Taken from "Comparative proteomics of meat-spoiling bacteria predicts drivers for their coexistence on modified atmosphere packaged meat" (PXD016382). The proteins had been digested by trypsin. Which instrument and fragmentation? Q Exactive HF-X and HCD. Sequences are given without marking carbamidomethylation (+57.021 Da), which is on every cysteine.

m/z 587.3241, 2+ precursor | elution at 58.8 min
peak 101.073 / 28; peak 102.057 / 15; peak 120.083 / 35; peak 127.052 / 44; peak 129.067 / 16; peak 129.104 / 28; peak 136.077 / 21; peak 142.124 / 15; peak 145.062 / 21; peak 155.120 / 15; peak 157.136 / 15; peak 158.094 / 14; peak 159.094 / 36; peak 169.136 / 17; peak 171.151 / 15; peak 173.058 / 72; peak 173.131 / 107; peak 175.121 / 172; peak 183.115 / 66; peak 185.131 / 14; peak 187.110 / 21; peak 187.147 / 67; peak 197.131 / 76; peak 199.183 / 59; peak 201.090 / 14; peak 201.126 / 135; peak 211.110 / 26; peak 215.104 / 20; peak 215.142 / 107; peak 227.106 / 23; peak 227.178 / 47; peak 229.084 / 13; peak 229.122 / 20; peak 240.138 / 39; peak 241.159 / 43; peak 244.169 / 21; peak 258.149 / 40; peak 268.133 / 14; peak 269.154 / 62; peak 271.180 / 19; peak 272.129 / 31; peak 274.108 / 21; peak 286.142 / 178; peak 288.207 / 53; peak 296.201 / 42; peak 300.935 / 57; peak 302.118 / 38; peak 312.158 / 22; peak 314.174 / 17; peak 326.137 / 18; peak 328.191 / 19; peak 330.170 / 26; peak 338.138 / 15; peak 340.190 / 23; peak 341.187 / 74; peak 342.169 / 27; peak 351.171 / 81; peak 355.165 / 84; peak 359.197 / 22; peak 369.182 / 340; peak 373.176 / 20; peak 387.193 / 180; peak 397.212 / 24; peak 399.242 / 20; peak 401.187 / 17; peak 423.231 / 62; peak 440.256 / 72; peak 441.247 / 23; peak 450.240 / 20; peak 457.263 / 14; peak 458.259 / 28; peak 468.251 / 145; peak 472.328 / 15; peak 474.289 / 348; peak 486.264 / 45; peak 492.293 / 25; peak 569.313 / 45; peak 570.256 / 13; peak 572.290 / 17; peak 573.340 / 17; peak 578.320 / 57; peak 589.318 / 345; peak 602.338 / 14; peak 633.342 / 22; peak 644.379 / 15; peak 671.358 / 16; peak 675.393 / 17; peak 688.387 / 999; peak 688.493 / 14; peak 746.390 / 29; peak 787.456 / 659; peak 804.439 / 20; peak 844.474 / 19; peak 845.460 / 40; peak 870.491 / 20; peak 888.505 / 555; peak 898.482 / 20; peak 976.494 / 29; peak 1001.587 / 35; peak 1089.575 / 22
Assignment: GDLTVVDWLR (prob. 0.99)
Mods: none; Molecular formula: C53H84N14O16; Calculated mass: 1172.6190 Da; Precursor error: +12.5 ppm; Explained intensity: 75%; Taxon: Carnobacterium maltaromaticum; Precursor neutral mass: 1172.634 Da; Order not shown by the fragments: G1-D2
Marked peaks:
- 145.062: a(2)
- 158.094: y(1)-17
- 159.094: immonium W
- 173.058: b(2)
- 173.131: int. TV-28
- 175.121: y(1)
- 183.115: int. TV-18
- 187.110: int. VD-28
- 187.147: int. LT-28
- 197.131: int. LT-18
- 201.126: int. TV
- 215.104: int. VD
- 215.142: int. LT
- 229.122: int. DL
- 258.149: a(3)
- 268.133: b(3)-18
- 271.180: y(2)-17
- 286.142: b(3)
- 288.207: y(2)
- 302.118: int. DW
- 312.158: int. DLT-18
- 314.174: int. VVD
- 330.170: int. DLT
- 359.197: a(4)
- 369.182: b(4)-18
- 387.193: b(4)
- 401.187: int. VDW
- 457.263: y(3)-17
- 468.251: b(5)-18
- 474.289: y(3)
- 486.264: b(5)
- 492.293: y(8)-18^2+
- 572.290: y(4)-17
- 578.320: prec-18^2+
- 589.318: y(4)
- 671.358: y(5)-17
- 688.387: y(5)
- 787.456: y(6)
- 870.491: y(7)-18
- 888.505: y(7)
- 1001.587: y(8)